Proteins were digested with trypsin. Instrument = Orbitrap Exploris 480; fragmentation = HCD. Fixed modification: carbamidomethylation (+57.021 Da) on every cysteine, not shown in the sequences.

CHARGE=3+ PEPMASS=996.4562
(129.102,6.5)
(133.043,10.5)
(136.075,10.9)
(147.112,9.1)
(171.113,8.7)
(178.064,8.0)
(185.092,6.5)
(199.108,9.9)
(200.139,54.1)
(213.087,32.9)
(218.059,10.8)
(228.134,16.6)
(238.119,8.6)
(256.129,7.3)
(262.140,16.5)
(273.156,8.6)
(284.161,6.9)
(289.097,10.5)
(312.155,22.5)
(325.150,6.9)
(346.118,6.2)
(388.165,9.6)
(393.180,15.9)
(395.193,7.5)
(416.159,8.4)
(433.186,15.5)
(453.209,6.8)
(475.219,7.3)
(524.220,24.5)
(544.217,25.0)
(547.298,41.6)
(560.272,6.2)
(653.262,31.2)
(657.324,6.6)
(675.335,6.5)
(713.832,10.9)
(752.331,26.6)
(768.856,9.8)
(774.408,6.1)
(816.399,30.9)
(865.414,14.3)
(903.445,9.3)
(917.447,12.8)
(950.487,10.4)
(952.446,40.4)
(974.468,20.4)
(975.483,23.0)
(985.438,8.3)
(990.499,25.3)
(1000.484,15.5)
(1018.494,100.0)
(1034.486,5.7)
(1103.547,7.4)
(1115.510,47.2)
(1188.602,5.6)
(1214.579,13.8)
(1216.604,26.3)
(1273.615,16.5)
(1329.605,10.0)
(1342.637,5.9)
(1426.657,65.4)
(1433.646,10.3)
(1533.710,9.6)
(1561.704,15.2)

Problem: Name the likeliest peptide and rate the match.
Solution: NIYRPGDTTPTGCQPDVYSLVEMMDK [0.99]

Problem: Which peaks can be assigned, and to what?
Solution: 129.102 -> y1-H2O, 133.043 -> imm C(cam), 136.075 -> imm Y, 147.112 -> y1, 171.113 -> int. TP-CO, 185.092 -> int. PD-CO, 199.108 -> int. TP, 200.139 -> a2, 213.087 -> int. PD, 218.059 -> int. GC, 228.134 -> b2, 238.119 -> int. PTG-H2O, 256.129 -> int. PTG, 262.140 -> y2, 289.097 -> int. CQ, 312.155 -> int. PDV, 346.118 -> int. GCQ, 393.180 -> y3, 416.159 -> int. PTGC, 475.219 -> int. PDVY, 524.220 -> y4, 544.217 -> int. PTGCQ, 547.298 -> b4, 653.262 -> y5, 675.335 -> int. PDVYSL, 713.832 -> y12++, 752.331 -> y6, 768.856 -> y13-H2O++, 816.399 -> b7, 865.414 -> y7, 917.447 -> b8, 952.446 -> y8, 985.438 -> y17++, 990.499 -> a9, 1000.484 -> b9-H2O, 1018.494 -> b9, 1115.510 -> y9, 1188.602 -> a11, 1214.579 -> y10, 1216.604 -> b11, 1273.615 -> b12, 1329.605 -> y11, 1426.657 -> y12, 1433.646 -> b13, 1533.710 -> a14, 1561.704 -> b14

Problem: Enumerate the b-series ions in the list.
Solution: b2, b4, b7, b8, b9, b11, b12, b13 and b14.

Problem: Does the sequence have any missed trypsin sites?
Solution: No site was missed.

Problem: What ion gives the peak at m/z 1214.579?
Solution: It is y10 at m/z 1214.579: the last 10 residues (VYSLVEMMDK), charge 1+.